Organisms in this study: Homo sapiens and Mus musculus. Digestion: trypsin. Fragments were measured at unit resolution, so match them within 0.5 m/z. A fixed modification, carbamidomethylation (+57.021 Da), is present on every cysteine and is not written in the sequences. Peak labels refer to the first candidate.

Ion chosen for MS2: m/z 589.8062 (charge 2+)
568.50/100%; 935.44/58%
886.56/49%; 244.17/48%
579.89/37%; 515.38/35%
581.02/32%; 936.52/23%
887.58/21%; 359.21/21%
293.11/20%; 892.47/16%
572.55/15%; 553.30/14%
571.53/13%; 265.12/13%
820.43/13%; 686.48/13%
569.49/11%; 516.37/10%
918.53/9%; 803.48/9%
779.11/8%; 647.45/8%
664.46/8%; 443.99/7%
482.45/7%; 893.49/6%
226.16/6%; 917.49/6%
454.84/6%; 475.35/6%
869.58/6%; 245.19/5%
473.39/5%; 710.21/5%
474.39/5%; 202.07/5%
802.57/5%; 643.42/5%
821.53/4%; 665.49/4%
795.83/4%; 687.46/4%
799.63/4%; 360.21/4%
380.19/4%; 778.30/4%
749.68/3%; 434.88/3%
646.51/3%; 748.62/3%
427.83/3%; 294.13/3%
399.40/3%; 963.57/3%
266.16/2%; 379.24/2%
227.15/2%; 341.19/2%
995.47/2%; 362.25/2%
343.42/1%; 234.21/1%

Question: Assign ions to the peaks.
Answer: 244.17 (y2 +PK), 359.21 (y3 +D), 515.38 (y5 +GV), 686.48 (y6 +K(carb)), 799.63 (y7 +L), 886.56 (y8 +S), 293.11 (b2 +YE), 380.19 (b3 +S), 664.46 (b5 +LK(carb)), 820.43 (b7 +GV), 935.44 (b8 +D), 226.16 (y2-H2O), 341.19 (y3-H2O), 869.58 (y8-NH3), 475.35 (b4-H2O), 803.48 (b7-NH3), 917.49 (b8-H2O), 918.53 (b8-NH3), 265.12 (a2), 360.21 (y3 isotope), 516.37 (y5 isotope), 687.46 (y6 isotope), 821.53 (b7 isotope), 887.58 (y8 isotope), 936.52 (b8 isotope)

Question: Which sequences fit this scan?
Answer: YESLK(carb)GVDPK
Confidence: 90%
Other contenders: none

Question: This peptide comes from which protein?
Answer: Large ribosomal subunit protein eL29 (RPL29, P47914, Homo sapiens), residues 29 to 38 (shared; other genes: 2).

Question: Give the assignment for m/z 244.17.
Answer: m/z: 244.17 | Ion: y2 | Description: the last 2 residues (PK), charge 1+